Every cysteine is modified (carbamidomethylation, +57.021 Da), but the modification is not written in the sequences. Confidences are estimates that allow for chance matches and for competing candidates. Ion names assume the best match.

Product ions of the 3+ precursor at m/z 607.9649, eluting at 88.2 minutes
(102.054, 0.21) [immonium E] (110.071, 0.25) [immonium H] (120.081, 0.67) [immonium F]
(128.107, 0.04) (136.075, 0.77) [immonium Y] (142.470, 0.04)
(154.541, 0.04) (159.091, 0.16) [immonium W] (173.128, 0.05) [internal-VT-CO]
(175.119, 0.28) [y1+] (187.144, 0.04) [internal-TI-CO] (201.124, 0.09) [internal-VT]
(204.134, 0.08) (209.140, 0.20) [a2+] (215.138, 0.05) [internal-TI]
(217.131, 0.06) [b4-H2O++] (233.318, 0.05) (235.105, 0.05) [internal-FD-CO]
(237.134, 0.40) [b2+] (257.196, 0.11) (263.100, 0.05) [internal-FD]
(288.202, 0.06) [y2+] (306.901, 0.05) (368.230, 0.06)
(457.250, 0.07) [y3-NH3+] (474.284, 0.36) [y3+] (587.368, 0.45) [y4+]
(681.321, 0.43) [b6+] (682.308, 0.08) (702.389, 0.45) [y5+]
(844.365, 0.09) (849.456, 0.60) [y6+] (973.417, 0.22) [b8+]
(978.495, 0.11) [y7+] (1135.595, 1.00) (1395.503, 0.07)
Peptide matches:
* HVTIDDYEFDIWIR, high
Molecular formula: C85H120N20O25; Calculated monoisotopic mass: 1820.8733 Da; Matched intensity: 78%; Cleavages seen: 9 of 13; From protein: MIP05510p (CG12973, Q9VP43); Order not shown by the fragments: H1-V2, T3-D6

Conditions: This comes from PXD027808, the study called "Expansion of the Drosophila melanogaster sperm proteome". This sample is of Drosophila melanogaster origin. Digestion of the proteins employed trypsin. The spectra were recorded on Q Exactive.